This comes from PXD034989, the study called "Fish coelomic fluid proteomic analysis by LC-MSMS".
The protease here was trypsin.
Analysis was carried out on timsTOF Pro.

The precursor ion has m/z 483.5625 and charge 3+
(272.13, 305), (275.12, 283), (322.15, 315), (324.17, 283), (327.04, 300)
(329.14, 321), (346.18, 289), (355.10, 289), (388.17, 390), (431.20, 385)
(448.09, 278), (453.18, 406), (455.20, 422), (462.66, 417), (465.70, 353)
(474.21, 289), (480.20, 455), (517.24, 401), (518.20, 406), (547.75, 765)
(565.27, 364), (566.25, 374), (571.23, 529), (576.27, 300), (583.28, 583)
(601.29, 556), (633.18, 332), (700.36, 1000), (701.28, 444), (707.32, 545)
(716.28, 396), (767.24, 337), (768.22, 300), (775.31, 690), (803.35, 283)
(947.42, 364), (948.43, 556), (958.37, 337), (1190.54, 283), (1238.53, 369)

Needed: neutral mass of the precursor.
First m/z − 1.00728, then × 3: 1447.666 Da.

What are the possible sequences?
IPSGFSC(cam)VHSETK
ID confidence: 99%

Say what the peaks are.
700.36 -> y6, 547.75 -> y9^2+, 583.28 -> y5-18, 601.29 -> y5, 1238.53 -> y11, 947.42 -> y8, 465.70 -> y8-17^2+, 576.27 -> y10^2+, 474.21 -> y8^2+

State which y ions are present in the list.
y5, y6, y8, y9, y10 and y11.